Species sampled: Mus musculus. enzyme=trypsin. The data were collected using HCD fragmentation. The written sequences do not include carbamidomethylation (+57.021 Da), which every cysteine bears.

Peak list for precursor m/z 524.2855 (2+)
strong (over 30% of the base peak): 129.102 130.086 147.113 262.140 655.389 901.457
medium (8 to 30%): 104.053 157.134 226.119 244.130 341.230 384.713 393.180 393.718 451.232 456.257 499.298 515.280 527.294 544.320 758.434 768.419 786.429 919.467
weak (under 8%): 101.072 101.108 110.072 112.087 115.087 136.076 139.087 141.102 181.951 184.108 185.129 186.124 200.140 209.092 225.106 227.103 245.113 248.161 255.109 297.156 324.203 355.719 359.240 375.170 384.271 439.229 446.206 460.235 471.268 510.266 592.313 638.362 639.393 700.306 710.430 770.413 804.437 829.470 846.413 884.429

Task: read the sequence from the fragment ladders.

Precursor at m/z 524.2855 and 2+, hence neutral mass 1046.556 Da.

y ladder, read from the C-terminal end, beginning with water plus a proton (19.018):
y1 147.113: +128.095 = K
y2 262.140: +115.027 = D
y3 393.180: +131.040 = M
y5 592.313: +199.133 = maybe A + K; order not shown
Subtracting the last y ion from MH+: 455.25 = residues left unassigned

For the b series, read from the N-terminus and start from a proton (1.007):
b2 185.129: +184.122 = maybe A + L/I; order not shown
b3 341.230: +156.101 = R
b4 456.257: +115.027 = D
b5 527.294: +71.037 = A
b6 655.389: +128.095 = K
b7 786.429: +131.040 = M
b8 901.457: +115.028 = D
End of the b ladder to MH+ - H2O: 128.10 = K

So far the sequence reads <184.122>RDAKMDK, with masses in place of the unread parts.

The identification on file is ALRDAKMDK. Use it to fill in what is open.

184.122 = AL (calculated 184.121)
Peptide mass: 1046.554 Da (calculated).

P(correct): 99%
Peak assignments: y1+ +K 147.11, y2+ +D 262.14, y3+ +M 393.18, y5+ +AK 592.31, b2+ +AL 185.13, b3+ +R 341.23, b4+ +D 456.26, b5+ +A 527.29, b6+ +K 655.39, b7+ +M 786.43, b7++ 393.72, b8+ +D 901.46, b8++ 451.23, y1-H2O+ 129.10, y1-NH3+ 130.09, y2-H2O+ 244.13, y2-NH3+ 245.11, y3-H2O+ 375.17, y7-NH3+ 846.41, b3-NH3+ 324.20, b4-NH3+ 439.23, b5-NH3+ 510.27, b6-NH3+ 638.36, b7-H2O+ 768.42, b7-H2O++ 384.71, b8-NH3+ 884.43, a2+ 157.13, a5+ 499.30, a7+ 758.43, precursor-H2O++ 515.28, int(AK) 200.14, int(DAKM) 446.21, int(RDAK) 471.27, imm(K) 101.11, imm(M) 104.05, imm(R-NH3) 112.09